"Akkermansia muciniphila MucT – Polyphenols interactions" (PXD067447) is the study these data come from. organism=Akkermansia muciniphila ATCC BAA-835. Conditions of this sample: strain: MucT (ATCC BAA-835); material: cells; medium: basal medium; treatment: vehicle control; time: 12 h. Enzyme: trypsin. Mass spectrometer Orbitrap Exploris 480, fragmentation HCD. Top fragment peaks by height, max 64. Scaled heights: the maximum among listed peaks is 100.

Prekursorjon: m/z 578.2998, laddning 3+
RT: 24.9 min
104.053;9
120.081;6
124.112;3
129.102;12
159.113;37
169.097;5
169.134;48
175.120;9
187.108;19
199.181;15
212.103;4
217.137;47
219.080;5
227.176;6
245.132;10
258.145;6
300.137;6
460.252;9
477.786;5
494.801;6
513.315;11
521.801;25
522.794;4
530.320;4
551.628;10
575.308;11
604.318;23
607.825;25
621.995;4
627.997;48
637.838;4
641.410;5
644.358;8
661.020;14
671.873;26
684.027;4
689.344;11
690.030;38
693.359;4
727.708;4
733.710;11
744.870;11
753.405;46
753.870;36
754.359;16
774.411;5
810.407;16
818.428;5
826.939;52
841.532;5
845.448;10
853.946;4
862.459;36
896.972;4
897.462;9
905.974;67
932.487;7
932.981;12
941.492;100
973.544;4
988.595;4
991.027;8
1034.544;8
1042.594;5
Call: ILECTEAKAEGKPTSR (prob. 0.95)
Formula: C72H125N21O26S
Calculated mass: 1731.8825 Da
Precursor mass error: -2.9 ppm
Share of listed intensity explained: 12%
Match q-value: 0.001
Protein match: Large ribosomal subunit protein bL33 (rpmG, B2ULP6)
Protein's organism: Akkermansia muciniphila
Neutral mass: 1731.878 Da
Specificity: one end was not made by the enzyme
Labelled peaks: 753.870 y14++, 810.407 y15++, 199.181 a2, 689.344 y13++, 845.448 y8, 460.252 y4, 175.120 y1, 227.176 b2, 774.411 y7, 973.544 y9, 522.794 y10++, 637.838 y12++